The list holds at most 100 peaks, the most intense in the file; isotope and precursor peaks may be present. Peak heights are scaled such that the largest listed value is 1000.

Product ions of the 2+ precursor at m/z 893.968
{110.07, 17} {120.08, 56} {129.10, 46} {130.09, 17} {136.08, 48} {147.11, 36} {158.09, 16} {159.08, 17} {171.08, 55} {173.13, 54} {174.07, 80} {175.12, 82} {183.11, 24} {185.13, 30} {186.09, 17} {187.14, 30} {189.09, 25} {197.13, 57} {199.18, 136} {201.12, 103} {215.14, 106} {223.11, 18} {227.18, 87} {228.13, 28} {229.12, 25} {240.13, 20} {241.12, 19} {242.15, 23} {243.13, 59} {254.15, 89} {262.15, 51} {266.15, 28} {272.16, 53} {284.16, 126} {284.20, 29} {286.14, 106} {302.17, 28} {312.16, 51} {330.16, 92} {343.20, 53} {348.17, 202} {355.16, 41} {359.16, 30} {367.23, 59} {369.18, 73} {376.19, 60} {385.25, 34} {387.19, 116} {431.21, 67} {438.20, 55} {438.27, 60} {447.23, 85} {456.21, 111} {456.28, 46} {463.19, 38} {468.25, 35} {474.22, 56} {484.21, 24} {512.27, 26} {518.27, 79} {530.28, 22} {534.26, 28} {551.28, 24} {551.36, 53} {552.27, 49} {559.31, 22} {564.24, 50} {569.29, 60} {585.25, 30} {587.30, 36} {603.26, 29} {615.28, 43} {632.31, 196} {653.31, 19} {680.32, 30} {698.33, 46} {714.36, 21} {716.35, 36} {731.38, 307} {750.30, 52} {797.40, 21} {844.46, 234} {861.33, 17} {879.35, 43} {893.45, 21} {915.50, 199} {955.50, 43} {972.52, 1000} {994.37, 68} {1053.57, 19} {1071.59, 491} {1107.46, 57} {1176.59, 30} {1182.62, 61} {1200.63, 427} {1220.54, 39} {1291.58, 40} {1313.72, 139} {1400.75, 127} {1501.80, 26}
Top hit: GDITSLEVGAIVNAANSR
Conf.: confident, 99%
Close rivals: -
Calculated mass: 1785.9221 Da
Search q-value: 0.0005
Measured neutral mass: 1785.921 Da
Peak assignments: y1-NH3 = 158.09, TS-H2O internal = 171.08, SL-CO internal = 173.13, y1 = 175.12, SL-H2O internal = 183.11, AI internal = 185.13, NA internal = 186.09, IT-CO internal = 187.14, TS internal = 189.09, IT-H2O internal = 197.13, SL internal = 201.12, IT internal = 215.14, VGA internal = 228.13, DI internal = 229.12, GAI internal = 242.15, LE internal = 243.13, y2 = 262.15, ITS-H2O internal = 284.16, AIV internal = 284.20, b3 = 286.14, ITS internal = 302.17, DIT-H2O internal = 312.16, DIT internal = 330.16, b4-H2O = 369.18, y3 = 376.19, b4 = 387.19, TSLE internal = 431.21, y4 = 447.23, b5-H2O = 456.21, b5 = 474.22, y5 = 518.27, a6 = 559.31, b6-H2O = 569.29, b6 = 587.30, y6-NH3 = 615.28, y6 = 632.31, b7-H2O = 698.33, y7-NH3 = 714.36, b7 = 716.35, y7 = 731.38, b8-H2O = 797.40, y8 = 844.46, y9 = 915.50, y10-NH3 = 955.50, y10 = 972.52, y11-H2O = 1053.57, y11 = 1071.59, y12-H2O = 1182.62, y12 = 1200.63, y13 = 1313.72, y14 = 1400.75, y15 = 1501.80

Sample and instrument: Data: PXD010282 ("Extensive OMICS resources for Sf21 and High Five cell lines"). Species in the dataset: Spodoptera frugiperda and Trichoplusia ni. Recorded for this sample: strain: Sf21; material: cells; extract: tryptic peptides, high pH reversed-phase prefractionated; method: MaxQuant Andromeda peak list, HCD FTMS. Digestion protease: trypsin. Charge deconvolution was applied to those fragments whose charge was readable.